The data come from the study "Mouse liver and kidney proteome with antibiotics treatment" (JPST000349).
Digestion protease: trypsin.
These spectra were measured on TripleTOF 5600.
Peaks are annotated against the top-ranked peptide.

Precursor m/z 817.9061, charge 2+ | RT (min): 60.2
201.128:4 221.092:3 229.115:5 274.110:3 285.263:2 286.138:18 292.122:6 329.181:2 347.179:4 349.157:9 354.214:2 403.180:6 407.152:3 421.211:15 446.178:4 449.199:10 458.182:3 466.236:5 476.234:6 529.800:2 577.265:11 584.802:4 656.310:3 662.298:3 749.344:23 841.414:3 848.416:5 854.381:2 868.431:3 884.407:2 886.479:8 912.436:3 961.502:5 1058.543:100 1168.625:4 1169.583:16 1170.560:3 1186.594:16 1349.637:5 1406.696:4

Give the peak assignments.
y4 at 476.23, y6 at 749.34, y7 at 848.42, y8 at 961.50, y9 at 1058.54, y10 at 1186.59, y12 at 1406.70, b2 at 229.12, b3 at 286.14, b4 at 449.20, b5 at 577.27, b8 at 886.48, y3-18 at 329.18, y10-17 at 1169.58, y10-18^2+ at 584.80, b6-18 at 656.31, int. GY at 221.09

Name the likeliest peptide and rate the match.
* DLGYQPLVSWEEAK: near certain

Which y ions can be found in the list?
y4, y6, y7, y8, y9, y10 and y12.

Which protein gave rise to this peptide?
NADPH-dependent 3-keto-steroid reductase Hsd3b5 (Hsd3b5, Q61694), residues 337 to 350.

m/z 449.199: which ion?
m/z 449.199: b4, the first 4 residues (DLGY), charge 1+.